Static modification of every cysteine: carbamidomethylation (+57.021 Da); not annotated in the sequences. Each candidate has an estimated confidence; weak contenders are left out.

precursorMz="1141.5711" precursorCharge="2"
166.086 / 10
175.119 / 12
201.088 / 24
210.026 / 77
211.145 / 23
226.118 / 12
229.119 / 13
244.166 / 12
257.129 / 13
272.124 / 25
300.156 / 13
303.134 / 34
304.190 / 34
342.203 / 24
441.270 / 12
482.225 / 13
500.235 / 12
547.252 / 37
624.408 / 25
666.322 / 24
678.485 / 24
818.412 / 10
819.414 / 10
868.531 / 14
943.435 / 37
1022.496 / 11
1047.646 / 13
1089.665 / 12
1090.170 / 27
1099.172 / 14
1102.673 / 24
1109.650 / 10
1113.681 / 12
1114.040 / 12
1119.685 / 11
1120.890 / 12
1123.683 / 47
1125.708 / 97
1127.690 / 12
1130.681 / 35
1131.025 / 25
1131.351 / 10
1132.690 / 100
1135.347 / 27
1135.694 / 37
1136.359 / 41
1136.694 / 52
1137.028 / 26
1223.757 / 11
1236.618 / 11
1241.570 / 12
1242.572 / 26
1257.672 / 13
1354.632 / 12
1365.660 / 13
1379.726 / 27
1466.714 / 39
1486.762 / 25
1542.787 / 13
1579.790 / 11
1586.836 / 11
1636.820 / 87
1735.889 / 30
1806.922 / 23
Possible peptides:
* AGEFAAVGLTETLNELGFETGR (prob. 90%)
Modified residues: none
Molecular formula: C100H156N26O35
Calculated monoisotopic mass: 2281.1226 Da
Precursor mass error: +2.2 ppm
Cleavages seen: 10 of 21
Protein match: tRNA uridine 5-carboxymethylaminomethyl modification enzyme MnmG (mnmG, Q55694)
Position in protein: 182-203
Taxon: Synechocystis sp.
Measured neutral mass: 2281.128 Da
Ion assignments:
175.119,y1
547.252,b6
666.322,y6
1022.496,y9
1236.618,y11
1365.660,y12
1466.714,y13
1579.790,y14
1636.820,y15
1735.889,y16
1806.922,y17

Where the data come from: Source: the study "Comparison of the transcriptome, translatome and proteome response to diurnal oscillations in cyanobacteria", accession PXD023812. Source species: Synechocystis sp. PCC 6803 substr. GT-I. Experimental condition: strain: PCC 6803 substrain GT-I; material: cells; medium: BG-11; setting: turbidostat photobioreactor, artificial day-night light regime, 7% CO2. The proteins were cleaved with trypsin. Instrument = Q Exactive HF; fragmentation = HCD.